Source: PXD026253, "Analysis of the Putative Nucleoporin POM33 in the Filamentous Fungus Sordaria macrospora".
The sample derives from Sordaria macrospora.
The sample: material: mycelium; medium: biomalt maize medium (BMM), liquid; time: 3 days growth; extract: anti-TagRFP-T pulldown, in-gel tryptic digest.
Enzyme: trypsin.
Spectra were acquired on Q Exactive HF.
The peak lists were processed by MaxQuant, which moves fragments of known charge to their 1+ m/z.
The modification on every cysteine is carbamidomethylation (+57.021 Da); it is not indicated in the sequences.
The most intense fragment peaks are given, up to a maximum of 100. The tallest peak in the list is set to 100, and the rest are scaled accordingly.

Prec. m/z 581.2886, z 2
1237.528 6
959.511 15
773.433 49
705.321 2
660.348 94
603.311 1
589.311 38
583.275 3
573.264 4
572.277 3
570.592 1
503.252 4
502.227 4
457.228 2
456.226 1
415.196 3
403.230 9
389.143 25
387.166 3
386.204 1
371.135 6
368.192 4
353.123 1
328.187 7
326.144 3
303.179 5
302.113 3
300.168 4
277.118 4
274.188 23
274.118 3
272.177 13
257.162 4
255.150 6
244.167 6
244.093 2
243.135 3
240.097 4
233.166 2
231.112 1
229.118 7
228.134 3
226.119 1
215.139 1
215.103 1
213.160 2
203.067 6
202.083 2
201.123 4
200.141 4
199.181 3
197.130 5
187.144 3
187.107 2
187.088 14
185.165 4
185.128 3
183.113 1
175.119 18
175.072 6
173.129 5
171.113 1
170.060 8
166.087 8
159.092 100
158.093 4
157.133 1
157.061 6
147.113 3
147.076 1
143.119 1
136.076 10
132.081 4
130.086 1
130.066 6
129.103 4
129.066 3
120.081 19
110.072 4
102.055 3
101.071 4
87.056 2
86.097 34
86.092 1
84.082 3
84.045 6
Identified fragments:
159.092: Imm-W
660.348: y5
773.433: y6
589.311: y4
86.097: Imm-L/I
389.143: b3
274.188: y2
175.119: y1
959.511: y7
403.230: y3
229.118: internal EV
371.135: b3-H2O
203.067: b2
175.072: a2
84.045: Imm-E-H2O
201.123: internal EV-CO
257.162: y2-NH3
573.264: b5
158.093: y1-NH3
502.227: b4
302.113: internal DW
274.118: internal DW-CO
387.166: internal AWE
102.055: Imm-E
415.196: internal DWL
185.128: internal LA
157.133: internal LA-CO
386.204: y3-NH3
ID: SDWLAWEVR, probability 99%
Formula: C54H76N14O15
Matched intensity: 68%
Bonds covered: 7 of 8
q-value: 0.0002
Source protein: ER membrane protein complex subunit 4 (SMACR_07170, A0A8S8ZTP7)
Residues: 184-192
Species: Sordaria macrospora
Neutral mass: 1160.563 Da